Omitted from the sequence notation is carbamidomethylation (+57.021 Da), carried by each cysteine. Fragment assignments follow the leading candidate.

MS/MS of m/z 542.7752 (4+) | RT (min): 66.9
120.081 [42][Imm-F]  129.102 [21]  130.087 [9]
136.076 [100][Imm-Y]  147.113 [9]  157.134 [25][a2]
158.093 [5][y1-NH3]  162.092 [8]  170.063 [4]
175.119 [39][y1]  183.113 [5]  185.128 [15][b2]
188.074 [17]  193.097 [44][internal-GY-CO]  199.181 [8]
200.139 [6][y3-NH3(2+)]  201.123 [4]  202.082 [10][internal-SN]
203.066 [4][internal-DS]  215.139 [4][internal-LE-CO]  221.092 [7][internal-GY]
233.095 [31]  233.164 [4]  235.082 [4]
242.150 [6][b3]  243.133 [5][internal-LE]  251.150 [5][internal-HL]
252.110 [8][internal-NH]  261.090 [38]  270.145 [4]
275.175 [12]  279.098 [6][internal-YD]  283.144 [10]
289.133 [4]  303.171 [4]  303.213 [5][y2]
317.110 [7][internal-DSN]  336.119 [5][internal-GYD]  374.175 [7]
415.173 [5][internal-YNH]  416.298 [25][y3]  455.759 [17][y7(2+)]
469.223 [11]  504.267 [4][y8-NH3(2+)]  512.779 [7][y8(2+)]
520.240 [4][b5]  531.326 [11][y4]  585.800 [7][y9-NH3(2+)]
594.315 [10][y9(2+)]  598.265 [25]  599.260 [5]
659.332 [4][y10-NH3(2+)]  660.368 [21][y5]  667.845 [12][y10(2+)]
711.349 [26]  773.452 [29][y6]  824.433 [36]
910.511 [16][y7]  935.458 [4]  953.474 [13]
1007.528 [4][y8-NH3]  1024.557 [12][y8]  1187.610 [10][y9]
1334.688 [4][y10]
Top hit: LAGYDSNLFYNHLEDLKR - 0.99
Bonds covered: 13 of 17
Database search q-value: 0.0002
Protein: Tetratricopeptide repeat protein (TDE_1372, Q73MY4)

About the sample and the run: Species: Treponema denticola ATCC 35405. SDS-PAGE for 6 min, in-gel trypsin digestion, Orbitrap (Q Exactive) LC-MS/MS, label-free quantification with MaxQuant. The enzyme used for digestion was trypsin. Instrument of acquisition: Q Exactive.